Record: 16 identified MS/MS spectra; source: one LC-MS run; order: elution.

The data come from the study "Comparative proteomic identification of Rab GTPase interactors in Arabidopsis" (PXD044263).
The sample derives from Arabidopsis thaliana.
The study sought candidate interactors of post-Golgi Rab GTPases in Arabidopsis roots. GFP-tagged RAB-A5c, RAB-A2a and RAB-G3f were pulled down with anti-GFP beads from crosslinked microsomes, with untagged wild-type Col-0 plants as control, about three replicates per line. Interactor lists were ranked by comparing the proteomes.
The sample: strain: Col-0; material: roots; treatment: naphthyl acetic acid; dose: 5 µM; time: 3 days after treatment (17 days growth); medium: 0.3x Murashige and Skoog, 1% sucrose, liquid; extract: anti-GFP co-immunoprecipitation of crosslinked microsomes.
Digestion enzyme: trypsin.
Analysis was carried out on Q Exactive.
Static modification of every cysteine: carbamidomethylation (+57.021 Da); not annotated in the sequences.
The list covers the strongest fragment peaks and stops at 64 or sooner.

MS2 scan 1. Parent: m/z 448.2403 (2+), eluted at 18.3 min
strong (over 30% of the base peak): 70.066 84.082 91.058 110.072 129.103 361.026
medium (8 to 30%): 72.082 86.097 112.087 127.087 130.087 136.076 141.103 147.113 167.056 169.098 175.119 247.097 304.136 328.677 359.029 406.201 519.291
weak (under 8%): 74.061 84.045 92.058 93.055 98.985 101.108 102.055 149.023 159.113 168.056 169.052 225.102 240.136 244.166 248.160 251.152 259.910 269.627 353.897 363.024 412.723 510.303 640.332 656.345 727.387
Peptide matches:
- APAHLGSSR (almost certain)
Neutral mass: 894.466 Da
Peak labels: y_1 175.119; y_4 406.201; y_5 519.291; y_6 656.345; y_6²⁺ 328.677; y_7 727.387; y_8²⁺ 412.723; b_2 169.098; b_3 240.136; a_2 141.103; immonium P 70.066; immonium L/I 86.097; immonium H 110.072; immonium R-NH3 112.087

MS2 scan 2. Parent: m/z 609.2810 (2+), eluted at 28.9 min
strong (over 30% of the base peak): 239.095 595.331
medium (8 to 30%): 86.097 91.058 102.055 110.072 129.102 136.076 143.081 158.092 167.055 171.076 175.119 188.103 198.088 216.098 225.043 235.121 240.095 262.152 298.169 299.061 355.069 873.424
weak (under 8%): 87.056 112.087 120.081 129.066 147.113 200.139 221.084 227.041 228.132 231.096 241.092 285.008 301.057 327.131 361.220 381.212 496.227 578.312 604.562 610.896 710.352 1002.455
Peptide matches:
- NTEYDPHVSR (almost certain)
Neutral mass: 1216.547 Da
Peak labels: y_1 175.119; y_2 262.152; y_3 361.220; y_5 595.331; y_5²⁺ 298.169; y_6 710.352; y_7 873.424; y_8 1002.455; b_2 216.098; y_1-NH3 158.092; b_2-H2O 198.088; b_3-H2O 327.131; a_1 87.056; a_2 188.103; internal TE 231.096; internal PH 235.121; immonium E 102.055; immonium H 110.072; immonium R-NH3 112.087; immonium Y 136.076

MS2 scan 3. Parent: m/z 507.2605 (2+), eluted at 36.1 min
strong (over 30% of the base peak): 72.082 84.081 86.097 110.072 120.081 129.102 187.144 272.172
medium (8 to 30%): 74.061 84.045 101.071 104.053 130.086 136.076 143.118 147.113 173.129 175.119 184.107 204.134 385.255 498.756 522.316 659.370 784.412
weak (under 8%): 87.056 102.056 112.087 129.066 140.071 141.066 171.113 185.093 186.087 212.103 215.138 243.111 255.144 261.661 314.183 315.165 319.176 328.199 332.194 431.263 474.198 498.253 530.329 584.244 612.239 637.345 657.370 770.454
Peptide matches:
- QTFDHIPR (almost certain)
Neutral mass: 1012.506 Da
Peak labels: y_1 175.119; y_2 272.172; y_3 385.255; y_4 522.316; y_4²⁺ 261.661; y_5 637.345; y_5²⁺ 319.176; y_6 784.412; y_2-NH3 255.144; b_2-H2O 212.103; b_4-H2O 474.198; b_5-NH3 612.239; a_1 101.071; prec-H2O²⁺ 498.253; immonium T 74.061; immonium Q-NH3 84.045; immonium L/I 86.097; immonium H 110.072; immonium R-NH3 112.087; immonium F 120.081
Probable second peptide in the scan: GGAGLEVVQGK (2+, m/z 507.78): y_1 147.113; b_3 186.087; y_2 204.134; b_4 243.111; y_3 332.194; y_4 431.263; y_5 530.329; y_6 659.370

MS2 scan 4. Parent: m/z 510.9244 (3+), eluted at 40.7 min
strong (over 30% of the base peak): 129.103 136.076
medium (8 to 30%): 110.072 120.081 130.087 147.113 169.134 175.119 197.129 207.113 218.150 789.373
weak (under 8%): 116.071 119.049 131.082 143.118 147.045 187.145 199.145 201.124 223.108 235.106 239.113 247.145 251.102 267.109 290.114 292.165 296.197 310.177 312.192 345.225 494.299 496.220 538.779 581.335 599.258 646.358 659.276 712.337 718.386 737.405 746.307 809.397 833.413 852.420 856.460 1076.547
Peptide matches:
- YKYSGVDHSYLAK (almost certain)
Neutral mass: 1529.751 Da
Peak labels: y_1 147.113; y_2 218.150; y_4 494.299; y_5 581.335; y_6 718.386; y_7 833.413; y_10 1076.547; y_10²⁺ 538.779; b_2 292.165; y_1-H2O 129.103; y_1-NH3 130.087; y_2-NH3 201.124; immonium H 110.072; immonium Y 136.076

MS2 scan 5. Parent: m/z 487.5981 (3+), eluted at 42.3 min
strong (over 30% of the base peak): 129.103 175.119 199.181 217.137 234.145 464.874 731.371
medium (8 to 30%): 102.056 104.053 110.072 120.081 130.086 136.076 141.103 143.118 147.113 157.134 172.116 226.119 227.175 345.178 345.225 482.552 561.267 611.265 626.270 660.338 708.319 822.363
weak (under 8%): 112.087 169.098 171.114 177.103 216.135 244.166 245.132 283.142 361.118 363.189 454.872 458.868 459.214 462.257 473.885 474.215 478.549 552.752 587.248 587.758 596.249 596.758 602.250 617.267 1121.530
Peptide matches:
- LLIGNKNDMVESK (almost certain)
Protein's organism: Arabidopsis thaliana
Neutral mass: 1459.772 Da
Peak labels: y_1 147.113; y_2 234.145; y_3 363.189; y_4 462.257; y_6 708.319; y_7 822.363; y_10 1121.530; y_10²⁺ 561.267; b_2 227.175; y_1-H2O 129.103; y_1-NH3 130.086; y_2-H2O 216.135; y_3-H2O 345.178; y_10-NH3²⁺ 552.752; a_2 199.181; internal NDM 361.118; immonium E 102.056; immonium M 104.053

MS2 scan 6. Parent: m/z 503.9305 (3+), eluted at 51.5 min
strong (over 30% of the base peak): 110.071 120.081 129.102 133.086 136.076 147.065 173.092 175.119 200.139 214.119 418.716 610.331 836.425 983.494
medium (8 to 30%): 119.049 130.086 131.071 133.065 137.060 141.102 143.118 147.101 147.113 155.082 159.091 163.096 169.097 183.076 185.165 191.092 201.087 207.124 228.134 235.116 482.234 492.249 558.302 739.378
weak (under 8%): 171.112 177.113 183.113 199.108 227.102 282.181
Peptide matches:
- EAVNIFPEKGSYR (almost certain)
Neutral mass: 1508.770 Da
Peak labels: y_1 175.119; y_4 482.234; y_5 610.331; y_6 739.378; y_7 836.425; y_7²⁺ 418.716; y_8 983.494; y_8²⁺ 492.249; b_2 201.087; b_2-H2O 183.076; a_2 173.092; internal AV-CO 143.118; internal AV 171.112; internal PE-CO 199.108; internal NI-CO 200.139; internal VN 214.119; internal PE 227.102; internal NI 228.134; immonium F 120.081; immonium Y 136.076

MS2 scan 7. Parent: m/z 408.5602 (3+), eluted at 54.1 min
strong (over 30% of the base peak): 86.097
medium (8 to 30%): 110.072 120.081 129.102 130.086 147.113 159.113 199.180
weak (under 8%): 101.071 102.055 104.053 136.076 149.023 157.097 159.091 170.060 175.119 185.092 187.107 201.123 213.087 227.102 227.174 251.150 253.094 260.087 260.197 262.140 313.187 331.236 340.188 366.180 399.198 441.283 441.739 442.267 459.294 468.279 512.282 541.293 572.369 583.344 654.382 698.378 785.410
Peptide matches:
- LIDPSSVLHDK (almost certain)
Neutral mass: 1222.659 Da
Peak labels: y_1 147.113; y_2 262.140; y_3 399.198; y_4 512.282; y_6 698.378; y_7 785.410; y_8²⁺ 441.739; b_2 227.174; y_1-H2O 129.102; y_1-NH3 130.086; a_2 199.180; internal PS-CO 157.097; internal SV-CO 159.113; internal PS 185.092; internal SV 187.107; internal DP 213.087; internal LH 251.150; internal HD 253.094; immonium L/I 86.097; immonium H 110.072

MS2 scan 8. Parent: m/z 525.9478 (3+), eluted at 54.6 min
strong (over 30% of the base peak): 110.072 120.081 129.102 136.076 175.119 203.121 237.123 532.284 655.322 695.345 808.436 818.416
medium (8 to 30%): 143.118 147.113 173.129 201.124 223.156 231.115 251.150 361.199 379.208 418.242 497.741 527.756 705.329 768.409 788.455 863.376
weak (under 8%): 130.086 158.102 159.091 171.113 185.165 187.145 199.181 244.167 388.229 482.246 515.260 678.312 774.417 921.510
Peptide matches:
- HIQFEILYNKDR (almost certain)
Neutral mass: 1574.822 Da
Peak labels: y_1 175.119; y_3 418.242; y_4 532.284; y_5 695.345; y_6 808.436; y_7 921.510; b_2 251.150; b_3 379.208; b_5 655.322; b_6 768.409; y_4-NH3 515.260; y_5-NH3 678.312; b_3-H2O 361.199; a_2 223.156; immonium H 110.072; immonium F 120.081; immonium Y 136.076

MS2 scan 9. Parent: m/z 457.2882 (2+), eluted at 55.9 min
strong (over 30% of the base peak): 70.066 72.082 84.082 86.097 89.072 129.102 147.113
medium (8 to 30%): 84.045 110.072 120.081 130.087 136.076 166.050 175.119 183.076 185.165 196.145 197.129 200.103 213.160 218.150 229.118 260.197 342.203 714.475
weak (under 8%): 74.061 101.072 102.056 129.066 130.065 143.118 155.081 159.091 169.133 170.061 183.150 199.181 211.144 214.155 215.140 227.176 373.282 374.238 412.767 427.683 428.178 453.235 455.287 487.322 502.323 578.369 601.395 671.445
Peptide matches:
- AQLVEILK (almost certain)
Neutral mass: 912.562 Da
Peak labels: y_1 147.113; y_2 260.197; y_3 373.282; y_4 502.323; y_5 601.395; y_6 714.475; b_2 200.103; y_1-H2O 129.102; y_1-NH3 130.087; y_7-H2O²⁺ 412.767; b_2-NH3 183.076; internal LV-CO 185.165; internal IL-CO 199.181; internal LV 213.160; internal IL 227.176; internal VE 229.118; internal LVE 342.203; internal LVEI 455.287; immonium V 72.082; immonium E-H2O 84.045; immonium K-NH3 84.082; immonium L/I 86.097; immonium Q 101.072; immonium E 102.056

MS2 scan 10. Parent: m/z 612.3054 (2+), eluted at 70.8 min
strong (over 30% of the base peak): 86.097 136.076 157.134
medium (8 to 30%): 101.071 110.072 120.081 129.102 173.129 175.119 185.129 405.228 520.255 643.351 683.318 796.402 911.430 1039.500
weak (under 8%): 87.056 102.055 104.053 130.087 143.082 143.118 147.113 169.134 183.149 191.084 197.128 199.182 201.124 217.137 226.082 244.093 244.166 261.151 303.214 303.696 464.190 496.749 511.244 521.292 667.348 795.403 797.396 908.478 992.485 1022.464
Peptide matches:
- ALQDLYDVMR (almost certain)
Neutral mass: 1222.596 Da
Peak labels: y_1 175.119; y_3 405.228; y_4 520.255; y_5 683.318; y_6 796.402; y_7 911.430; b_2 185.129; y_8-NH3 1022.464; y_8-H2O²⁺ 511.244; a_2 157.134; internal QD 244.093; immonium L/I 86.097; immonium Q 101.071; immonium M 104.053; immonium Y 136.076

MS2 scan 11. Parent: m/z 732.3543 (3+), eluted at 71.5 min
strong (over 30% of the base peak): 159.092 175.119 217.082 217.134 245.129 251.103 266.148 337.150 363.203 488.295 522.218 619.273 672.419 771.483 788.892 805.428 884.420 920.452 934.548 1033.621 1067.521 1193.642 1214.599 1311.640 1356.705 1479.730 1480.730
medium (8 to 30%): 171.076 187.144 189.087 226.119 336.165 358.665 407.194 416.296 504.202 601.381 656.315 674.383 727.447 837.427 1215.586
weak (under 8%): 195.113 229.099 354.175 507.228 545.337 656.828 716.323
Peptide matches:
- DYKDPPPAPFFDMEELRK (almost certain)
Protein's organism: Arabidopsis thaliana
Neutral mass: 2194.041 Da
Peak labels: y_3 416.296; y_4 545.337; y_5 674.383; y_6 805.428; y_7 920.452; y_8 1067.521; y_9 1214.599; y_10 1311.640; y_10²⁺ 656.315; y_12 1479.730; y_13²⁺ 788.892; y_14²⁺ 837.427; b_3 407.194; b_4 522.218; b_5 619.273; b_6 716.323; b_6²⁺ 358.665; b_8 884.420; b_4-H2O 504.202; a_2 251.103; internal PP 195.113; internal PF-CO 217.134; internal PF 245.129; internal PPA 266.148; internal PPPA 363.203; internal PFFD 507.228; y_12 13C 1480.730

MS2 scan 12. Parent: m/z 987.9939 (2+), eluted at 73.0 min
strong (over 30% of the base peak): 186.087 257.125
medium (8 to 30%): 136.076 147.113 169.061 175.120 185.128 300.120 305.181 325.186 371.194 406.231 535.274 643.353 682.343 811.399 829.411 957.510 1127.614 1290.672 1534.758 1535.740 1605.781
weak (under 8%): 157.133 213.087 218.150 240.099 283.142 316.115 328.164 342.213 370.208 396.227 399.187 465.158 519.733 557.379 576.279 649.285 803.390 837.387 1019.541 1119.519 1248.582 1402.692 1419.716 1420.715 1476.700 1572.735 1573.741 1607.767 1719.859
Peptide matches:
- GQALADEYGIKFFETSAK (almost certain)
Neutral mass: 1973.973 Da
Peak labels: y_1 147.113; y_2 218.150; y_3 305.181; y_4 406.231; y_5 535.274; y_6 682.343; y_7 829.411; y_8 957.510; y_10 1127.614; y_11 1290.672; y_12 1419.716; y_13 1534.758; y_14 1605.781; y_14²⁺ 803.390; b_2 186.087; b_3 257.125; b_4 370.208; y_7-H2O 811.399; y_12-NH3 1402.692; b_2-NH3 169.061; b_3-NH3 240.099; a_4 342.213; internal AL-CO 157.133; internal AL 185.128; internal ADE 316.115; internal ALAD 371.194; internal DEYG 465.158; immonium Y 136.076; y_12 13C 1420.715

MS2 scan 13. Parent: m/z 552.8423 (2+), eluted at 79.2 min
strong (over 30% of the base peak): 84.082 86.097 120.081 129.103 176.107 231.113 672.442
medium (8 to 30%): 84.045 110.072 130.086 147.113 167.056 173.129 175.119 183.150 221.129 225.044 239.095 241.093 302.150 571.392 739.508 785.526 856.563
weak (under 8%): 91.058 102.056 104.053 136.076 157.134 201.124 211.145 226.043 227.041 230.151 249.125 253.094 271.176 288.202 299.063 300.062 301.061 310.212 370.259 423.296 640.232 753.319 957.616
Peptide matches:
- FTALTGLLIR (almost certain)
Neutral mass: 1103.670 Da
Peak labels: y_1 175.119; y_2 288.202; y_5 571.392; y_6 672.442; y_7 785.526; y_8 856.563; y_9 957.616; b_2 249.125; y_2-NH3 271.176; b_2-H2O 231.113; b_3-H2O 302.150; a_2 221.129; immonium L/I 86.097; immonium F 120.081

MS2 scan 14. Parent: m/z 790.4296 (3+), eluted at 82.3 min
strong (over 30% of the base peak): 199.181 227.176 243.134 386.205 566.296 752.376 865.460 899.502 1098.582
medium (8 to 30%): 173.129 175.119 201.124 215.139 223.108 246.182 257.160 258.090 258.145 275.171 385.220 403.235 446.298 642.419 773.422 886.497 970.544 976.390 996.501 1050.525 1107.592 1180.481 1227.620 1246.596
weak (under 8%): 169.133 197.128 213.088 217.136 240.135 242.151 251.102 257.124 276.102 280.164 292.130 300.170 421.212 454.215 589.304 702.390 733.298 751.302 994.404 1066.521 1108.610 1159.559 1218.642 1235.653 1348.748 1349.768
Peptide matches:
- IIMGSVSSFVIQHAPCPVTVVK (highly likely)
Protein's organism: Arabidopsis thaliana
Neutral mass: 2368.267 Da
Peak labels: y_2 246.182; y_3²⁺ 173.129; y_4 446.298; y_6 642.419; y_8 899.502; y_9 970.544; y_10 1107.592; y_11 1235.653; y_12 1348.748; b_2 227.176; y_4-NH3²⁺ 215.139; y_11-NH3 1218.642; a_2 199.181; internal MGS-H2O 258.090; internal MGS 276.102; internal VSSF 421.212; internal PCPV 454.215

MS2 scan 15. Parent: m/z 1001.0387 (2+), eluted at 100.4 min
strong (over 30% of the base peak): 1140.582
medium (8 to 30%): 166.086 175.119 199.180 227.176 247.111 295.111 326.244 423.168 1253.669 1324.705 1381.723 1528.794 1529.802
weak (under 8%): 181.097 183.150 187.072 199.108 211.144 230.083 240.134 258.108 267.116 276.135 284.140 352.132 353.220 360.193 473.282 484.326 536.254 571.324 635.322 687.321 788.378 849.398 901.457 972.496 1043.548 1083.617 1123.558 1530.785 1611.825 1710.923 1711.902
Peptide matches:
- IIVM[Oxidation]FGALPAALTYYWR (almost certain)
Neutral mass: 2000.063 Da
Peak labels: y_1 175.119; y_4 687.321; y_5 788.378; y_6 901.457; y_7 972.496; y_9 1140.582; y_10 1253.669; y_11 1324.705; y_12 1381.723; y_13 1528.794; b_2 227.176; b_3 326.244; b_4 473.282; y_9-NH3 1123.558; y_14-CH4SO 1611.825; a_2 199.180; internal LP-CO 183.150; internal LP 211.144; internal PAA 240.134; internal VM[Oxidation] 247.111; internal M[Oxidation]F-CO 267.116; internal FGA 276.135; internal M[Oxidation]F 295.111; internal M[Oxidation]FG 352.132; internal ALPA 353.220; internal IVM[Oxidation] 360.193; internal M[Oxidation]FGA 423.168; y_13 13C 1529.802

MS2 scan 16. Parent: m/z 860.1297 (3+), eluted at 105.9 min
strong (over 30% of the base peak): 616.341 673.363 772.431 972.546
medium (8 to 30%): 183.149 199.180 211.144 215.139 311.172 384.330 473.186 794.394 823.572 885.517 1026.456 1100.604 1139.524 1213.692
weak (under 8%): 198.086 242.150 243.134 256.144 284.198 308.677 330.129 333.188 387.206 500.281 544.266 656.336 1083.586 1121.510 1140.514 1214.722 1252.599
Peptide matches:
- LEDDVYSFGLILLQSIVGPSVSAR (almost certain)
Neutral mass: 2577.367 Da
Peak labels: y_3 333.188; y_6 616.341; y_6²⁺ 308.677; y_7 673.363; y_8 772.431; y_9 885.517; y_10 972.546; y_11 1100.604; y_12 1213.692; b_2 243.134; b_4 473.186; b_10 1139.524; b_11 1252.599; y_7-NH3 656.336; y_11-NH3 1083.586; b_10-H2O 1121.510; a_2 215.139; internal LQ 242.150; internal GLI 284.198; internal DDV 330.129